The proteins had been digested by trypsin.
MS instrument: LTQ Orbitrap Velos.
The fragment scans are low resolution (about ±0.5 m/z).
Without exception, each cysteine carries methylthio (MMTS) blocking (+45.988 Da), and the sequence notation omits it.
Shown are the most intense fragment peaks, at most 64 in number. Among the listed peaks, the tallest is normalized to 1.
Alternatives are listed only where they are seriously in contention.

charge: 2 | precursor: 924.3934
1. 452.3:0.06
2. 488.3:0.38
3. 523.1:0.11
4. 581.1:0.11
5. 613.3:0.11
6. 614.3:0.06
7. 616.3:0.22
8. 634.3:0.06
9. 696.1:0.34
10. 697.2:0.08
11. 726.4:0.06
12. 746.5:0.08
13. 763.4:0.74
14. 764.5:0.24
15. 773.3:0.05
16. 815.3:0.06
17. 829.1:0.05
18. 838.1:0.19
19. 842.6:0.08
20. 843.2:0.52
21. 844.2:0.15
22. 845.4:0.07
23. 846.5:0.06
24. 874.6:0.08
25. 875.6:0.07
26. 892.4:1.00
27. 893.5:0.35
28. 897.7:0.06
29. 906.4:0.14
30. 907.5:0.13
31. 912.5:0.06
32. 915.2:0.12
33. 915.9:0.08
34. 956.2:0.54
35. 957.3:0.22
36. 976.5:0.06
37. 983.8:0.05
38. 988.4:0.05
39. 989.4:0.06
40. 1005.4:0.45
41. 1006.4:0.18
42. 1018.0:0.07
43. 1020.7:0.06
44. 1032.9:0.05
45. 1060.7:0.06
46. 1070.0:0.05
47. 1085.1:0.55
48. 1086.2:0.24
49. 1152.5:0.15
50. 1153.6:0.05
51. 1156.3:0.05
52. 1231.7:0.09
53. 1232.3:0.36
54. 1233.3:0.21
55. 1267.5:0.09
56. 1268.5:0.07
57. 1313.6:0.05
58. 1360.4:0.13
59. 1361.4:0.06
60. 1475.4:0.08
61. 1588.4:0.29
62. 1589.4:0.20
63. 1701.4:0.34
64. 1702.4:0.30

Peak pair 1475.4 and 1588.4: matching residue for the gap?
Gap of 113.0 observed, consistent with residue mass 113.1 for leucine or isoleucine (L/I).

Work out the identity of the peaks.
488.3 is y4; 616.3 is y5 +Q; 763.4 is y6 +F; 892.4 is y7 +E; 1005.4 is y8 +L; 1152.5 is y9 +F; 1267.5 is y10 +D; 634.3 is y10²⁺; 773.3 is y12²⁺ +CE; 838.1 is y13²⁺ +E; 581.1 is b4; 696.1 is b5 +D; 843.2 is b6 +F; 956.2 is b7 +L; 1085.1 is b8 +E; 1232.3 is b9 +F; 1360.4 is b10 +Q; 1475.4 is b11 +D; 1588.4 is b12 +I; 1701.4 is b13 +I; 988.4 is y8-NH3; 815.3 is a6; 915.2 is p-H2O²⁺; 697.2 is b5 isotope; 764.5 is y6 isotope; 844.2 is b6 isotope; 893.5 is y7 isotope; 957.3 is b7 isotope; 1006.4 is y8 isotope; 1086.2 is b8 isotope; 1153.6 is y9 isotope; 1233.3 is b9 isotope; 1268.5 is y10 isotope; 1361.4 is b10 isotope; 1589.4 is b12 isotope; 1702.4 is b13 isotope

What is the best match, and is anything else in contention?
  [+42.0106]-MECEDFLEFQDIIK: 0.90

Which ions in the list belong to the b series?
b4, b5, b6, b7, b8, b9, b10, b11, b12 and b13.

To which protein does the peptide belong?
Protein MIX23 (BEMITA_LOCUS521, A0A9P0EY81), residues 1 to 14.

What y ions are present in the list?
y4, y5, y6, y7, y8, y9, y10, y12 and y13.